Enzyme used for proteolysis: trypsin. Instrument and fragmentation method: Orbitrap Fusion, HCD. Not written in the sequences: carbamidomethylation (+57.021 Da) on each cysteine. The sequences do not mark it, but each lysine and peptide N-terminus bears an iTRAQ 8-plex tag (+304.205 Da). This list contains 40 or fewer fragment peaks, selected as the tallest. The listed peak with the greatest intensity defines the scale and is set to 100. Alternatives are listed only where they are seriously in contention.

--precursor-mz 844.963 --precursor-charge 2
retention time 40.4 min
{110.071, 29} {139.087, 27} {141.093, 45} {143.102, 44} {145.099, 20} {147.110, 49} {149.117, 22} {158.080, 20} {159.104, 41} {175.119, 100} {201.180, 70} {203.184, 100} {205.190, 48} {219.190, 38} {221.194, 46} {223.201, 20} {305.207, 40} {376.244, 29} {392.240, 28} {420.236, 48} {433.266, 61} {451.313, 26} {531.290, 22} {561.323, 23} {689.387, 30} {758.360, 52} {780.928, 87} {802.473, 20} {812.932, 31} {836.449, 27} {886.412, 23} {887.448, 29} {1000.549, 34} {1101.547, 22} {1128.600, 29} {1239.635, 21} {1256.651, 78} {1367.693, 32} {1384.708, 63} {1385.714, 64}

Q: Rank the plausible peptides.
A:
* QQQLLNEENLR 99%

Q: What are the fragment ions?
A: 175.119 [y1] | 531.290 [y4] | 887.448 [y7] | 1000.549 [y8] | 1128.600 [y9] | 1256.651 [y10] | 433.266 [b1] | 561.323 [b2] | 689.387 [b3] | 802.473 [b4] | 1239.635 [y10-NH3] | 1384.708 [b9-NH3] | 836.449 [prec-NH3^2] | 1385.714 [b9-NH3 13C]

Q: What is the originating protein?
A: ATPase family AAA domain containing 3A (A0A8D1IF35), residues 146 to 156 (other genes whose proteins hold it: 2).

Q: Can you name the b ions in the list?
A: b1, b2, b3 and b4.

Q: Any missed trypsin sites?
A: Missed cleavages: none.